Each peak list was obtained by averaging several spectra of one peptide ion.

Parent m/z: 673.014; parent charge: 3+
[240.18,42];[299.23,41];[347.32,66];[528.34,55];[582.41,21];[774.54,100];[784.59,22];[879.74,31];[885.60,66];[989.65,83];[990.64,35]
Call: IQKPDLSDMSQQALDSLK - very likely, 90%
Modified residues: none; Molecular formula: C85H145N23O31S; Calculated monoisotopic mass: 2016.0198 Da; Explained intensity: 60%; Stretches of unproven order: I1-D5, L6-M9, S10-Q11, Q12-D15, L17-K18
Fragment annotation: y3 (347.32), y7 (774.54), y9 (989.65), b5 (582.41), b16^2+ (879.74), y9 13C (990.64)

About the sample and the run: This one is from Zea mays. Method used for fragmentation: HCD. The fragment scans are low resolution (about ±0.5 m/z).